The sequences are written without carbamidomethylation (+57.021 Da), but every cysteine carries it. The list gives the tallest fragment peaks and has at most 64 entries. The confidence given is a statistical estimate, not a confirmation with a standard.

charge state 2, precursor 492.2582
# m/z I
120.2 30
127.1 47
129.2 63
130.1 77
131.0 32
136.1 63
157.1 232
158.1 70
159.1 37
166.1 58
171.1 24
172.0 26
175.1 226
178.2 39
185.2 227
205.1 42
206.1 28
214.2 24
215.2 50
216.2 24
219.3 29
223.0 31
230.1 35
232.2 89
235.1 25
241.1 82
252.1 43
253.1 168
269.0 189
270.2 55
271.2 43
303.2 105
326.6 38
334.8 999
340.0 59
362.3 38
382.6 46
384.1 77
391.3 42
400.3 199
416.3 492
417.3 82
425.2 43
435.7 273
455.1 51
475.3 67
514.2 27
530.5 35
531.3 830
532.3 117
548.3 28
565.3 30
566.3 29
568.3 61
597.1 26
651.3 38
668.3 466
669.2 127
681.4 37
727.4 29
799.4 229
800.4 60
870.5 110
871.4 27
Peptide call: LAMHDLAGR (secure)
Modifications: none
Precursor mass error: +0.0 ppm
Neutral mass: 982.502 Da
Peak annotations:
a2+ or y1-H2O+: 157.1
y1+: 175.1
b2+: 185.2
y2-H2O+: 214.2
y2-NH3+: 215.2
y2+: 232.2
y3+: 303.2
y6++: 334.8
y7++: 400.3
y4+: 416.3
y4+ 13C: 417.3
y8++: 435.7
y5-NH3+: 514.2
y5+: 531.3
y5+ 13C: 532.3
b5+: 568.3
y6-NH3+: 651.3
y6+: 668.3
y6+ 13C: 669.2
b6+: 681.4
y7+: 799.4
y7+ 13C: 800.4
y8+: 870.5
y8+ 13C: 871.4

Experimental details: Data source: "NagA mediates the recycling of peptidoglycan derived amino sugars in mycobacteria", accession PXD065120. The sample originates from Mycolicibacterium smegmatis. Recorded for this sample: material: whole cells; medium: Middlebrook 7H9; time: mid-exponential phase (OD600 0.8); genotype: wild type. The protein sample was treated with trypsin for digestion. The data come from Orbitrap Fusion. Fragment tolerance: 0.5 m/z.